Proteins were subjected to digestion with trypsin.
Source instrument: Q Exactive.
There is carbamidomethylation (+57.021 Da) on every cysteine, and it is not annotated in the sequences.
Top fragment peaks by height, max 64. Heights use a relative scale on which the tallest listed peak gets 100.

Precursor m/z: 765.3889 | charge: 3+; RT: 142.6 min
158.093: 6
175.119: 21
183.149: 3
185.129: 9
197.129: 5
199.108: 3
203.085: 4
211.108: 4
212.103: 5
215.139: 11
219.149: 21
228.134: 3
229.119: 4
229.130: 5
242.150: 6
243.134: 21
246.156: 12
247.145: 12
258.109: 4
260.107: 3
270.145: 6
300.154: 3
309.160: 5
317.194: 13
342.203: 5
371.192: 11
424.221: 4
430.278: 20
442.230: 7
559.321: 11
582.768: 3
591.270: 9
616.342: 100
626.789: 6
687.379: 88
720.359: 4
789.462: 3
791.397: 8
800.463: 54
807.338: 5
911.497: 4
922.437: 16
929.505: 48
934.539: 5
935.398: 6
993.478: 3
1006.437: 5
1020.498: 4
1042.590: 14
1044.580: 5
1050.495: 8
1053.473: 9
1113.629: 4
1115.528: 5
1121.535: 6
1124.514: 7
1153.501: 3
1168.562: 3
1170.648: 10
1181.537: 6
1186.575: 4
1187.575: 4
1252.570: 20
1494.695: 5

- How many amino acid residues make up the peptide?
  Residues: 22.

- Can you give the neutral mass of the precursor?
  In daltons, 2293.145, from (m/z − 1.00728) × 3.

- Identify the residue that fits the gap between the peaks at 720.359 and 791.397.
  Between the peaks lies a gap of 71.038, matching alanine (A), for which the residue mass is 71.037.

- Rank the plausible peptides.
  VFTDKEAMMAGALEIAGEIAAR (high, 99%)

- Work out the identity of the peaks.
  158.093 y1-NH3 | 175.119 y1 | 185.129 internal AL | 203.085 internal AM | 215.139 internal LE-CO | 219.149 a2 | 242.150 internal GAL | 243.134 internal LE | 246.156 y2 | 247.145 b2 | 258.109 internal AGE | 260.107 internal MAG | 300.154 internal GEI | 317.194 y3 | 371.192 internal GALE | 430.278 y4 | 559.321 y5 | 591.270 b11^2 | 616.342 y6 | 626.789 b12^2 | 687.379 y7 | 720.359 b6 | 791.397 b7 | 800.463 y8 | 911.497 y9-H2O | 922.437 b8 | 929.505 y9 | 1042.590 y10 | 1053.473 b9 | 1113.629 y11 | 1124.514 b10 | 1170.648 y12 | 1181.537 b11 | 1252.570 b12 | 1494.695 b14

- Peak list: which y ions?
  y1, y2, y3, y4, y5, y6, y7, y8, y9, y10, y11 and y12.

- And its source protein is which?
  Delta(3,5)-Delta(2,4)-dienoyl-CoA isomerase, mitochondrial (ech1, A0A8C4DRS6), residues 228 to 249.

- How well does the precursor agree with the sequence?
  By calculation the m/z is 765.3888, which means an error of +0.1 ppm.